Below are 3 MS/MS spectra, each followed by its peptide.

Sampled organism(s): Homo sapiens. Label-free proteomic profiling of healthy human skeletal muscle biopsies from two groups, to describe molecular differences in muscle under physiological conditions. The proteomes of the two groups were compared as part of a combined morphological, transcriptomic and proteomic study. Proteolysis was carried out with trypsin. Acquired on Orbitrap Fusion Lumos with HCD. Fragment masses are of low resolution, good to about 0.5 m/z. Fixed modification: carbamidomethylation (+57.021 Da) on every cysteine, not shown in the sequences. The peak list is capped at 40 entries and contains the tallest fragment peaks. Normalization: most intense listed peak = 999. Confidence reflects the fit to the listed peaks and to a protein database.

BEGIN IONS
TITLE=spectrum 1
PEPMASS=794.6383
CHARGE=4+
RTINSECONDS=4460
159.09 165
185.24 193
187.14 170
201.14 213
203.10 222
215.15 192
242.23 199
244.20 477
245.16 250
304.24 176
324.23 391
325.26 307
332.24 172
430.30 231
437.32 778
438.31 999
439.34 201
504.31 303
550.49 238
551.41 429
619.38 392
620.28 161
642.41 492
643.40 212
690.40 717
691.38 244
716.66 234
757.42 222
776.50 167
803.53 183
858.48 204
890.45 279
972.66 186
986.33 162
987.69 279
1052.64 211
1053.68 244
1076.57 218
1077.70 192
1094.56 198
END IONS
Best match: MVTLMQEKNDLQLQVQAEADSLADAEER
Conf.: 90%
Error: +2.1 ppm
Stretches of unproven order: M1-T3, L4-Q12, L13-A17, A19-D20, A25-E26, E27-R28
Ion assignments: 304.24 y2 | 504.31 y4 | 619.38 y5 | 690.40 y6 | 803.53 y7 | 890.45 y8 | 1076.57 y10 | 332.24 b3 | 716.66 b12(2+) | 986.33 b17(2+) | 203.10 a2 | 620.28 y5 13C | 691.38 y6 13C

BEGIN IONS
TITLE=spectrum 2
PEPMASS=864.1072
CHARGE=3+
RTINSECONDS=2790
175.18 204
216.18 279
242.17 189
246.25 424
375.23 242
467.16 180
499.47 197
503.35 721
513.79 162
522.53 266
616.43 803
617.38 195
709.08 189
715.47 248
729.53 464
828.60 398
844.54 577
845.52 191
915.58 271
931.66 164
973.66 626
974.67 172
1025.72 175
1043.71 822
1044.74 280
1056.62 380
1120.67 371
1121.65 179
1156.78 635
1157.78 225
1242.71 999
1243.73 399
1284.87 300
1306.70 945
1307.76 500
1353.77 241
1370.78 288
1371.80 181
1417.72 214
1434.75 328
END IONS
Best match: KKLETDISQIQGEM[Oxidation]EDIIQEAR
Conf.: 99%
Error: +1.6 ppm
Stretches of unproven order: K1-E4, T5-D6, G12-E13
Ion assignments: 175.18 y1 | 246.25 y2 | 375.23 y3 | 503.35 y4 | 616.43 y5 | 729.53 y6 | 844.54 y7 | 973.66 y8 | 1120.67 y9 | 1306.70 y11 | 1434.75 y12 | 499.47 b4 | 715.47 b6 | 828.60 b7 | 915.58 b8 | 1043.71 b9 | 522.53 b9(2+) | 1156.78 b10 | 1284.87 b11 | 931.66 b16(2+) | 1417.72 y12-NH3 | 709.08 y12-H2O(2+) | 1025.72 b9-H2O | 617.38 y5 13C | 845.52 y7 13C | 974.67 y8 13C | 1121.65 y9 13C | 1157.78 b10 13C | 1307.76 y11 13C

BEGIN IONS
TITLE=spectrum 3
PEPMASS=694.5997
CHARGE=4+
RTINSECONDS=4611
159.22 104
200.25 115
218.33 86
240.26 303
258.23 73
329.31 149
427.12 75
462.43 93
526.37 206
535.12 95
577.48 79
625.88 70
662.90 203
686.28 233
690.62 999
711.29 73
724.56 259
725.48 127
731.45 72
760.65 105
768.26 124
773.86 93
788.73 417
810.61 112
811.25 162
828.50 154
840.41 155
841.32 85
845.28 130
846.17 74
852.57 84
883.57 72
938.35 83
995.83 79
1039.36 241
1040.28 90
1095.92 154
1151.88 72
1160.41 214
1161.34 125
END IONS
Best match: EKAQELSDWIHQLESEKFDLMAK
Conf.: 99%
Error: +4.0 ppm
Stretches of unproven order: E1-K2, H11-E14, S15-E16, L20-M21, A22-K23
Ion assignments: 218.33 y2 | 462.43 y4 | 577.48 y5 | 724.56 y6 | 852.57 y7 | 427.12 y7(2+) | 535.12 y9(2+) | 788.73 y13(2+) | 526.37 y13(3+) | 845.28 y14(2+) | 938.35 y15(2+) | 625.88 y15(3+) | 995.83 y16(2+) | 1039.36 y17(2+) | 1095.92 y18(2+) | 1160.41 y19(2+) | 773.86 y19(3+) | 840.41 y21(3+) | 258.23 b2 | 329.31 b3 | 200.25 y2-H2O | 240.26 b2-H2O | 883.57 b8-H2O | 159.22 Imm-W | 725.48 y6 13C